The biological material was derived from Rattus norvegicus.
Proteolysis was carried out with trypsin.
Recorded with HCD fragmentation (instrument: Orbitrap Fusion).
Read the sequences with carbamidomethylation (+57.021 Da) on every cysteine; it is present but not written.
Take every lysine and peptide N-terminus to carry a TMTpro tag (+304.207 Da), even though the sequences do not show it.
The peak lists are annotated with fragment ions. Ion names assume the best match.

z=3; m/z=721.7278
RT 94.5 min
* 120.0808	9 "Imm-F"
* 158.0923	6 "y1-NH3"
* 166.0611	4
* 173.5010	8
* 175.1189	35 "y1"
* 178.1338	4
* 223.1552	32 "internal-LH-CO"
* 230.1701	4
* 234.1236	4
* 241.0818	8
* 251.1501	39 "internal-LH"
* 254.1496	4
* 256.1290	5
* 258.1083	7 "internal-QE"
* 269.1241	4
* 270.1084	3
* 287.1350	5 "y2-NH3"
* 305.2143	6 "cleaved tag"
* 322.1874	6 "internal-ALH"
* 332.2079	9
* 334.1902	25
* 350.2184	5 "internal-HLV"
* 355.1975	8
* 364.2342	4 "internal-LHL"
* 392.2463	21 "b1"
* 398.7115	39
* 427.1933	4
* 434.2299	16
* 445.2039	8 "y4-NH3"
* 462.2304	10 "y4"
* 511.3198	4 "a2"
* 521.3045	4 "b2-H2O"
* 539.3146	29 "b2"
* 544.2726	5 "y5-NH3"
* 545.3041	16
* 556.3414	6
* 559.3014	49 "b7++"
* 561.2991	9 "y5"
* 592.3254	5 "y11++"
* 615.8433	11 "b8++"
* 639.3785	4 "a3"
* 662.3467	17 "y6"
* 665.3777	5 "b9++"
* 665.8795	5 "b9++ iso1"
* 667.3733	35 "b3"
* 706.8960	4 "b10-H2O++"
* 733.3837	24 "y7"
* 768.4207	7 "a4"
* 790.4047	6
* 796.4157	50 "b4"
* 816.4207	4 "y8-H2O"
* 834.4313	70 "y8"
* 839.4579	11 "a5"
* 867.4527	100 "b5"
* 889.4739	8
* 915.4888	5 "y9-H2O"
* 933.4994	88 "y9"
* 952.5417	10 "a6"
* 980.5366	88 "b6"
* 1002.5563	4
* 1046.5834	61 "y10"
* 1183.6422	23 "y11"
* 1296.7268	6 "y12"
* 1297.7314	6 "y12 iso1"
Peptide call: SFQEALHLVTATVGTER (99%)
Modified residues: only the fixed ones
Monoisotopic mass: 2162.1656 Da
Intensity explained: 83%
Backbone bonds with an ion: 14 of 16
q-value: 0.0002
From protein: KIAA1671 homolog (Kiaa1671, A0A8I6AS67)
Location: 25-41
Taxon: Rattus norvegicus
Measured neutral mass: 2162.162 Da
Residues the ladder does not order: G14-E16